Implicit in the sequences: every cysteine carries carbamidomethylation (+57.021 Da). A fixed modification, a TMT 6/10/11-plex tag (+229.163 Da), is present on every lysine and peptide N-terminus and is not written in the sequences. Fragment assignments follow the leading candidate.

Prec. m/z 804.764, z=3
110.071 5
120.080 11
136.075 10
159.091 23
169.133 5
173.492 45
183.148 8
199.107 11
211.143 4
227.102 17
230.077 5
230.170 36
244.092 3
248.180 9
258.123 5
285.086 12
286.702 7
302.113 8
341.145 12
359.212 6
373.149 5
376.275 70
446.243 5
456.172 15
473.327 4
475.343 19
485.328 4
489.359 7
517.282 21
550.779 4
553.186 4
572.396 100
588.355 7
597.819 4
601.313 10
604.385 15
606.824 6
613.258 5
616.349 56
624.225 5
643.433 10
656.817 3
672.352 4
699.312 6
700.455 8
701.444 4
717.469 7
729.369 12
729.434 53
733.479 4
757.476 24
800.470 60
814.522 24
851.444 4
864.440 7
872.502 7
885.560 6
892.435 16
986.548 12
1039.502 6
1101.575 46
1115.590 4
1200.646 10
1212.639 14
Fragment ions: 572.396 = y3, 376.275 = y1, 800.470 = b6, 616.349 = b4, 729.434 = b5, 1101.575 = b8, 230.170 = cleaved tag, 757.476 = y6, 159.091 = imm. W, 517.282 = b3, 475.343 = y2, 227.102 = int. PE, 456.172 = int. PEND, 1212.639 = y10, 986.548 = b7, 341.145 = int. PEN, 199.107 = int. PE-28, 643.433 = y4, 1200.646 = b9, 302.113 = int. WD, 700.455 = y5, 872.502 = y7, 286.702 = y3^2, 588.355 = a4, 606.824 = y10^2, 359.212 = b1, 230.077 = int. ND, 373.149 = int. AWD, 446.243 = b2, 258.123 = int. AW, 597.819 = y10-18^2, 1115.590 = y9, 244.092 = int. EN
Plausible peptides:
1. ESAVLAWDVPENDGGAPVK | 99%
PTMs: only the fixed ones; Chemical formula: C102[13C]8H172N24[15N]2O34; Calculated monoisotopic mass: 2411.2738 Da; Bonds covered: 17 of 18; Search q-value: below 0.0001

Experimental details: Source species: Sus scrofa domesticus. Recorded for this sample: strain: Large White; material: myocardial tissue. Protein cleavage by trypsin. MS/MS on Orbitrap Fusion, fragmentation by HCD.